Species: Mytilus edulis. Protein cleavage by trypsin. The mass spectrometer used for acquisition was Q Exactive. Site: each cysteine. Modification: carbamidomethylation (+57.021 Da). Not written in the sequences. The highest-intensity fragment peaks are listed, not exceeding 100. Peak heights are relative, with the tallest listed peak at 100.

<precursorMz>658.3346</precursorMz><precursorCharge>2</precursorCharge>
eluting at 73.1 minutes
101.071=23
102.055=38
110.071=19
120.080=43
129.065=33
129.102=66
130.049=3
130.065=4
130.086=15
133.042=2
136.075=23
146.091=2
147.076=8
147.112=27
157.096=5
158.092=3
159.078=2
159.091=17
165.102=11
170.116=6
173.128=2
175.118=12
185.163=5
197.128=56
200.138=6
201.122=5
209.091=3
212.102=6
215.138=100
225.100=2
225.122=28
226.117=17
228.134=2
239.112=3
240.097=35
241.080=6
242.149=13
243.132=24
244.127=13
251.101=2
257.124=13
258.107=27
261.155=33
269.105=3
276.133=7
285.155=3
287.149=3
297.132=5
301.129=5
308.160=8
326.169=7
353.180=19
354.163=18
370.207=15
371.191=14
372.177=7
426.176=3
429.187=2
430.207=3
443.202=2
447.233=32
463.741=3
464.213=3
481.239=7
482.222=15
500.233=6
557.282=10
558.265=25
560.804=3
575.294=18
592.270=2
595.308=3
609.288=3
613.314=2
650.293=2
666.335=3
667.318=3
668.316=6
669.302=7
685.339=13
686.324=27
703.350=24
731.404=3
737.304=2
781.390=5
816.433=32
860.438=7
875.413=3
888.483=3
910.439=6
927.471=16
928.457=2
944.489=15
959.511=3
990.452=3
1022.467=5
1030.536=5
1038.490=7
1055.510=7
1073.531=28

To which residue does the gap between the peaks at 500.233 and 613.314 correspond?
Peak-to-peak difference 113.081; matches leucine or isoleucine (L/I), residue mass 113.084.

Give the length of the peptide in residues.
10 residues in total.

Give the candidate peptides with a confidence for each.
EIEQLQQWNK
Probability correct: 0.99

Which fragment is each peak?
[(101.071, "imm(Q)"), (102.055, "a_1"), (129.102, "y_1-H2O"), (130.086, "y_1-NH3"), (147.112, "y_1"), (159.091, "imm(W)"), (215.138, "a_2"), (225.122, "b_2-H2O"), (240.097, "internal-EQ-H2O"), (242.149, "internal-QL"), (243.132, "b_2"), (244.127, "y_2-NH3"), (257.124, "internal-QQ"), (258.107, "internal-EQ"), (261.155, "y_2"), (301.129, "internal-WN"), (353.180, "internal-IEQ-H2O"), (354.163, "b_3-H2O"), (370.207, "internal-QLQ"), (371.191, "internal-IEQ"), (372.177, "b_3"), (429.187, "internal-QWN"), (430.207, "y_3-NH3"), (443.202, "internal-QQW"), (447.233, "y_3"), (482.222, "b_4-H2O"), (500.233, "b_4"), (557.282, "y_4-H2O"), (558.265, "y_4-NH3"), (575.294, "y_4"), (595.308, "b_5-H2O"), (613.314, "b_5"), (686.324, "y_5-NH3"), (703.350, "y_5"), (816.433, "y_6"), (927.471, "y_7-NH3"), (944.489, "y_7"), (1038.490, "b_8-NH3"), (1055.510, "b_8"), (1073.531, "y_8")]

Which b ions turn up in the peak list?
b2, b3, b4, b5 and b8.